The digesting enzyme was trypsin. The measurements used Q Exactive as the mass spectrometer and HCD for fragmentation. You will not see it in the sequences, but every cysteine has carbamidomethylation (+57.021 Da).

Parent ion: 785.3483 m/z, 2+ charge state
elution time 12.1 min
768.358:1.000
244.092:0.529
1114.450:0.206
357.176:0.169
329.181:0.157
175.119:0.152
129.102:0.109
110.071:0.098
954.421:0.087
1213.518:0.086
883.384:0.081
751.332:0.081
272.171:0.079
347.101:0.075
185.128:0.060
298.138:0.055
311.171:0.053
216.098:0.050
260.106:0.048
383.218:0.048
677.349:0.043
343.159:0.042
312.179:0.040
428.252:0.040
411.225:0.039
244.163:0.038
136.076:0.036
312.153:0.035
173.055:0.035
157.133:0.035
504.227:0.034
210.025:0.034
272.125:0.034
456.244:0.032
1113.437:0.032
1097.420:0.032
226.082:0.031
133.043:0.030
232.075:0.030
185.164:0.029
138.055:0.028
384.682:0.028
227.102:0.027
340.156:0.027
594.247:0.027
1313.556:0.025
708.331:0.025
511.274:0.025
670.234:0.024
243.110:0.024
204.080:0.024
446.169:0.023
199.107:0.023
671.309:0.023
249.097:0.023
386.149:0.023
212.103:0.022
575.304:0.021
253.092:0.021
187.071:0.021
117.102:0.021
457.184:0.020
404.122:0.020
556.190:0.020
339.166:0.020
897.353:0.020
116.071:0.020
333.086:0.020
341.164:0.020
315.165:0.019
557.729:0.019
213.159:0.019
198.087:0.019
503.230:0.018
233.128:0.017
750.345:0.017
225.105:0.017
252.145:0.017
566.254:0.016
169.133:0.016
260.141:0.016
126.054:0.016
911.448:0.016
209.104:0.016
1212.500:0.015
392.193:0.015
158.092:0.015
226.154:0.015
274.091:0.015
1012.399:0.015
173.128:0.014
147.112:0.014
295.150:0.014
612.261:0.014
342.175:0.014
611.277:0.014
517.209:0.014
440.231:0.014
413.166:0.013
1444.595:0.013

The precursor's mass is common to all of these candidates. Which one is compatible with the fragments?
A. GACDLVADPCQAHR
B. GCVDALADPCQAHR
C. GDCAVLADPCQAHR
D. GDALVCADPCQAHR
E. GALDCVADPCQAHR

The answer is GDALVCADPCQAHR, option D. Matches among the b and y ions: 10 for A, 8 for B, 11 for C, 15 for D and 11 for E.

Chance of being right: 99%
Fragment assignments:
- y6, 768.358
- b3, 244.092
- y9, 1114.450
- b4, 357.176
- a4, 329.181
- y1, 175.119
- immonium H, 110.071
- y8, 954.421
- y10, 1213.518
- y7, 883.384
- y6-NH3, 751.332
- int. CAD, 347.101
- int. AL, 185.128
- a3, 216.098
- int. VC, 260.106
- y3, 383.218
- y2, 312.179
- a5, 428.252
- b2, 173.055
- int. AL-CO, 157.133
- b5, 456.244
- y9-NH3, 1097.420
- b3-H2O, 226.082
- immonium C(cam), 133.043
- int. CA, 232.075
- int. LV-CO, 185.164
- int. PCQAH, 594.247
- y4, 511.274
- int. CA-CO, 204.080
- int. VCAD, 446.169
- y5, 671.309
- int. PCQ, 386.149
- int. DA, 187.071
- int. PCQA, 457.184
- b4-H2O, 339.166
- y9++, 557.729
- int. LV, 213.159
- int. AH, 209.104
- y1-NH3, 158.092
- y2-NH3, 295.150